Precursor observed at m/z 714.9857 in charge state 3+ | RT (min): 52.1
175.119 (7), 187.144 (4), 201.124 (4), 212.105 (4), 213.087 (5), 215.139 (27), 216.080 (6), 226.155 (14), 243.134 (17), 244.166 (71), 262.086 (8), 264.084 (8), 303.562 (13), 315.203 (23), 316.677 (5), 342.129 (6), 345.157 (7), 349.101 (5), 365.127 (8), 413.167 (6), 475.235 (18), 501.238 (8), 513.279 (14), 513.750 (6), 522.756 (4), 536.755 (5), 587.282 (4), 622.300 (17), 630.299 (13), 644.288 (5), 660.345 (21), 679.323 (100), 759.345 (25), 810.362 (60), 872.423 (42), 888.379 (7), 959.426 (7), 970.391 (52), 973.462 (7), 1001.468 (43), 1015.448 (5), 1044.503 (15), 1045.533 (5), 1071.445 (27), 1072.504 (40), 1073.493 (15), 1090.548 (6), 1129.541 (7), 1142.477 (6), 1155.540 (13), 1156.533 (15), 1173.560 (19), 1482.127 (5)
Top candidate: IENRFPDEATC[Carbamidomethyl]MGFC[Carbamidomethyl]APK - confident, 99%
Calculated monoisotopic mass: 2141.9333 Da
Mass error: +0.9 ppm
Bond coverage: 13 of 17
Species: Homo sapiens
Precursor neutral mass: 2141.935 Da
Fragment assignments: [(679.323, "y6"), (244.166, "y2"), (810.362, "y7"), (970.391, "y8"), (1001.468, "b8"), (872.423, "b7"), (1072.504, "b9"), (1071.445, "y9"), (215.139, "a2"), (315.203, "y3"), (660.345, "b5"), (1173.560, "b10"), (475.235, "y4"), (622.300, "y5"), (243.134, "b2"), (1156.533, "b10-NH3"), (513.279, "b4"), (226.155, "y2-H2O"), (1155.540, "b10-H2O"), (501.238, "b8²⁺"), (365.127, "int GFC[Carbamidomethyl]"), (262.086, "int TC[Carbamidomethyl]"), (342.129, "int PDE"), (1142.477, "y10"), (413.167, "int PDEA"), (213.087, "int PD"), (536.755, "b9²⁺"), (349.101, "int C[Carbamidomethyl]MG"), (587.282, "b10²⁺")]

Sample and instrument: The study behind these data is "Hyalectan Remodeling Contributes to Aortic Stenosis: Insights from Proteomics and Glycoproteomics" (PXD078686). Sampled organism(s): Homo sapiens. Human aortic valve leaflets from heart transplant donors (controls) and from patients with calcific aortic valve disease, the latter split into noncalcified and calcified regions, were profiled by extracellular matrix proteomics to study hyalectan remodelling. This dataset holds the guanidine hydrochloride (core matrisome) extracts. Conditions of this sample: material: aortic valve leaflet; extract: 4 M guanidine hydrochloride extract (core matrisome), deglycosylated. Protease: trypsin. How were the spectra acquired? On Q Exactive HF, using HCD.